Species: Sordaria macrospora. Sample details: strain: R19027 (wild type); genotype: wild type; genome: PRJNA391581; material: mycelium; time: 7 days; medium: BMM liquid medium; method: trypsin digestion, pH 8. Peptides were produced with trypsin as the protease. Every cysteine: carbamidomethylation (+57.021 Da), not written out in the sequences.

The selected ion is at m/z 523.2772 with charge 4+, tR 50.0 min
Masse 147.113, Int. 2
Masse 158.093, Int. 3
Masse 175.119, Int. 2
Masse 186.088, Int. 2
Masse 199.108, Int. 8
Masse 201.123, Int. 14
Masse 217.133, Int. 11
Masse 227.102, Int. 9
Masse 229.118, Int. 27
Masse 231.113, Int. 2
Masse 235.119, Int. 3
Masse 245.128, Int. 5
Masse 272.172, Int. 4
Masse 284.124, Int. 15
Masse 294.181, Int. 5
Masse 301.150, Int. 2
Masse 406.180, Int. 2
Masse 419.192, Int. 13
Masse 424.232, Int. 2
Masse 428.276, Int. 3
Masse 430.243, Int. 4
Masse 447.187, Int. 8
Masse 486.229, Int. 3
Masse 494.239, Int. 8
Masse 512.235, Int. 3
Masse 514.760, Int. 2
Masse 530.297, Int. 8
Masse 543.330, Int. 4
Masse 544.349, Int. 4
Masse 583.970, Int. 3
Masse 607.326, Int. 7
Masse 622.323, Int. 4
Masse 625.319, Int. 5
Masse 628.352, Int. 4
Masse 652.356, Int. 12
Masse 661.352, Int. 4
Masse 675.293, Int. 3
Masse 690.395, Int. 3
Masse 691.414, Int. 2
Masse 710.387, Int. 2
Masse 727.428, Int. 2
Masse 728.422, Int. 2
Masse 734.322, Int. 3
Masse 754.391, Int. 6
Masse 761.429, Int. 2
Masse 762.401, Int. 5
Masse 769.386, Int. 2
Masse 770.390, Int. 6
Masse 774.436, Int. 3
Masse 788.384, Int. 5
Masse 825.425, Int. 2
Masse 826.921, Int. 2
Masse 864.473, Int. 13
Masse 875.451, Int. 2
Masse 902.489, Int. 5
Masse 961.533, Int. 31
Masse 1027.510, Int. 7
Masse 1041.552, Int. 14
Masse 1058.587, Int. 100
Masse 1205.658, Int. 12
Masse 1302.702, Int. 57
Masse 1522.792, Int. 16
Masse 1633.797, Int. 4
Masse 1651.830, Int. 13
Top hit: VEIPEGYPFPPHVAERPR (99%)
Mods: none
Chemical formula: C97H144N26O26
Mass error: +2.5 ppm
Backbone bonds with an ion: 14 of 17
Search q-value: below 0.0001
Protein match: Aminotransferase class I/classII large domain-containing protein (SMACR_04085, A0A8S8ZGY7)
Position in protein: 387-404
Residues whose order the peaks leave open: V1-E2, I3-P4, A14-E15
Fragment assignments: [(1058.587, "y9"), (1302.702, "y11"), (961.533, "y8"), (229.118, "b2"), (1522.792, "y13"), (284.124, "internal PEG"), (1041.552, "y9-NH3"), (201.123, "a2"), (864.473, "y7"), (1651.830, "y14"), (1205.658, "y10"), (217.133, "internal PF-CO"), (227.102, "internal PE"), (199.108, "internal PE-CO"), (447.187, "internal PEGY"), (245.128, "internal PF"), (625.319, "b6"), (788.384, "b7"), (628.352, "y5"), (272.172, "y2"), (428.276, "y3"), (158.093, "y1-NH3"), (235.119, "internal PH"), (727.428, "y6"), (424.232, "y7-NH3^2"), (175.119, "y1")]
Looks chimeric with: NASNVEQAFLTM(ox)AR [z=3] - b2 186.088, b5 486.229, y4 494.239, y5 607.326, y6 754.391, y7 825.425